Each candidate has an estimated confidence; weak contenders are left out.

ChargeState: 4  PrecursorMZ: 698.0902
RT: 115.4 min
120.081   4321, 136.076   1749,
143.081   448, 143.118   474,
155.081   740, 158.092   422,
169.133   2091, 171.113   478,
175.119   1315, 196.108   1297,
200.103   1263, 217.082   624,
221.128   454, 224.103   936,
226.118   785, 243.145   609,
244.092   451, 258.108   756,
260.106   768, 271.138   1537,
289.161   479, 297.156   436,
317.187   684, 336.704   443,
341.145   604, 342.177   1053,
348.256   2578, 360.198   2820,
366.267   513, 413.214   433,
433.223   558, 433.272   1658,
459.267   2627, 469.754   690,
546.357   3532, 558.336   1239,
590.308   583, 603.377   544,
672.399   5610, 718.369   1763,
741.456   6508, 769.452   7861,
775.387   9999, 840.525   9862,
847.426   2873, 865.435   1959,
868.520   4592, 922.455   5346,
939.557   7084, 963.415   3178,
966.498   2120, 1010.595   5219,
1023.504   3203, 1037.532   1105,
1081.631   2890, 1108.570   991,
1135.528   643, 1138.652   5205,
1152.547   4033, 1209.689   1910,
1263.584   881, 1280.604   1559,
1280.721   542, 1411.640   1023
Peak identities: 175.119 -> y1; 289.161 -> y2; 360.198 -> y3; 459.267 -> y4; 558.336 -> y5; 718.369 -> y6; 775.387 -> y7; 922.455 -> y8; 1023.504 -> y9; 1152.547 -> y10; 1280.604 -> y11; 1411.640 -> y12; 433.272 -> b2; 546.357 -> b3; 603.377 -> b4; 966.498 -> b7; 1037.532 -> b8; 1108.570 -> b9; 158.092 -> y1-NH3; 1135.528 -> y10-NH3; 1263.584 -> y11-NH3; 672.399 -> b5-H3PO4; 769.452 -> b6-H3PO4; 868.520 -> b7-H3PO4; 939.557 -> b8-H3PO4; 1010.595 -> b9-H3PO4; 1081.631 -> b10-H3PO4; 1138.652 -> b11-H3PO4; 1209.689 -> b12-H3PO4; 1280.721 -> b13-H3PO4; 143.081 -> int. AA; 143.118 -> int. LG-CO; 171.113 -> int. LG; 200.103 -> int. AAG; 258.108 -> int. QE; 260.106 -> int. MQ; 271.138 -> int. AAAG; 120.081 -> immonium F
Top hit: (+304.21)-GALGS(+79.97)PVAAAGAAMQETFGC(+57.02)VVANR [near certain]
Mods: a TMTpro tag on the N-terminus, phosphorylation on S5 and carbamidomethylation on C20
Elemental formula: C109[13C]7H191N32[15N]2O39PS2
Error: -1.6 ppm
Intensity explained: 70%
Bond coverage: 18 of 24
Source protein: Intracellular hyaluronan-binding protein 4 (Habp4, A1L1K8)
Measured neutral mass: 2788.332 Da

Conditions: The sample comes from Rattus norvegicus. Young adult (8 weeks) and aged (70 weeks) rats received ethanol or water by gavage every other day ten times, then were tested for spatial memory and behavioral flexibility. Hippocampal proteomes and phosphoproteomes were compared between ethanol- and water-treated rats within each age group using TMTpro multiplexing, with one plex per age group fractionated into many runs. Sample details: material: hippocampus; time: aged (70 weeks old at start); extract: phosphopeptide enrichment; tmt mix: ethanol gavage and water gavage rats; fraction: 11. The digest was prepared with trypsin. The instrument in this experiment was Q Exactive HF.